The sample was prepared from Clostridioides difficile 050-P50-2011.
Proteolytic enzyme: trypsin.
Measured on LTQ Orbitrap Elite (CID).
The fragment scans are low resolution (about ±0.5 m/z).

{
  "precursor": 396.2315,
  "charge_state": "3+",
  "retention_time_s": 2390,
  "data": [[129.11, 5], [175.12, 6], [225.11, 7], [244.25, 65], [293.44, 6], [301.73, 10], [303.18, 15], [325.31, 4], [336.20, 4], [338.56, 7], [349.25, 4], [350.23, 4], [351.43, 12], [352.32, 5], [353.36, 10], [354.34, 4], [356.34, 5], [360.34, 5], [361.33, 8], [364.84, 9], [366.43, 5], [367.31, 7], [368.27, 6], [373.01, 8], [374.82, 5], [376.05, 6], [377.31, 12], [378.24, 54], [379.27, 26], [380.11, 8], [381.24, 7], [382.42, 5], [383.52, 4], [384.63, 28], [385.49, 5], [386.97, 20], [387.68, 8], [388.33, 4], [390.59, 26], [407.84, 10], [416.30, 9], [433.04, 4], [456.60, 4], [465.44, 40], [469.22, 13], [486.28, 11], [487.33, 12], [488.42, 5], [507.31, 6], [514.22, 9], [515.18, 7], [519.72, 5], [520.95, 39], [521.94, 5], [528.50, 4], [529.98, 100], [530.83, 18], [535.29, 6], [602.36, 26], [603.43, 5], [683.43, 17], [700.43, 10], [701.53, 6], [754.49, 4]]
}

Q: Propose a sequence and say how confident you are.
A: KEDLVDALKR
Estimated confidence: near certain

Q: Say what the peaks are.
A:
m/z 175.12: y1
m/z 303.18: y2
m/z 416.30: y3
m/z 487.33: y4
m/z 602.36: y5
m/z 301.73: y5 2+
m/z 351.43: y6 2+
m/z 407.84: y7 2+
m/z 465.44: y8 2+
m/z 529.98: y9 2+
m/z 486.28: b4
m/z 700.43: b6
m/z 683.43: y6-H2O
m/z 520.95: y9-H2O 2+
m/z 469.22: b4-NH3
m/z 377.31: b7-H2O 2+
m/z 390.59: precursor-H2O 3+
m/z 488.42: y4 13C
m/z 603.43: y5 13C

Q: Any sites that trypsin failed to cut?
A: 2, located after K1 and K9.